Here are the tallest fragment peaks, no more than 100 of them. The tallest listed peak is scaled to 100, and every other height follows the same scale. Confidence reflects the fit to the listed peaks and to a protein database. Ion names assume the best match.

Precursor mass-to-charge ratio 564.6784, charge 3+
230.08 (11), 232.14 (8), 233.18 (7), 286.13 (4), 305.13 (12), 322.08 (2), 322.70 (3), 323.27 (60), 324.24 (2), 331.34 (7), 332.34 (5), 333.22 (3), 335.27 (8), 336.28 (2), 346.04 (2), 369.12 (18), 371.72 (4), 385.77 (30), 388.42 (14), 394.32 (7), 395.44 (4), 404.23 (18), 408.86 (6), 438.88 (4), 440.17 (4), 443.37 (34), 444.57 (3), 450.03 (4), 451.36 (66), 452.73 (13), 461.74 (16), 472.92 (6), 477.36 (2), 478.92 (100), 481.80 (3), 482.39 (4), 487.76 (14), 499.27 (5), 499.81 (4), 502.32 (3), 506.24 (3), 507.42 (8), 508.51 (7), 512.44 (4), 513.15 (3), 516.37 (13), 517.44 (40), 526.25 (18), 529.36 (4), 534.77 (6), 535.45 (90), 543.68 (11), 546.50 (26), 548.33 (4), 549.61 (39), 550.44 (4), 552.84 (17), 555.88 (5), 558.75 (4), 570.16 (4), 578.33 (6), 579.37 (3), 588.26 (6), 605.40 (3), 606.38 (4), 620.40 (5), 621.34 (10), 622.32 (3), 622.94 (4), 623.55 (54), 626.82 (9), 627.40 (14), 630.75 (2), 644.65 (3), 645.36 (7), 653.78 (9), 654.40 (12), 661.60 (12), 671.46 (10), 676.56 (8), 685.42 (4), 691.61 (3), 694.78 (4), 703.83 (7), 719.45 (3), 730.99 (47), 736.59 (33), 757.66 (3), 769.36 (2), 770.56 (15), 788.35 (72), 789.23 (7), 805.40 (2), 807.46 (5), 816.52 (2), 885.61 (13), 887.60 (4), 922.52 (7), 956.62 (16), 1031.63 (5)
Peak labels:
451.36: y1
661.60: y3
548.33: b2
452.73: b5^2
546.50: y2-H2O
443.37: b5-H2O^2
516.37: y6^2 or b6^2
885.61: y5-NH3 or b5-H2O
Likeliest peptide: [+304.2071]-ENLELQPLK[+304.2071]
ID confidence: toss-up, 45%
Observed mass: 1691.013 Da

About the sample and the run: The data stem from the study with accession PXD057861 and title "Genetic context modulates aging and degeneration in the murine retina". The sample is from Mus musculus. Peptides were produced with trypsin as the protease. MS instrument: Orbitrap Eclipse | fragmentation: CID. Low-resolution MS/MS; allow 0.5 m/z on fragment masses.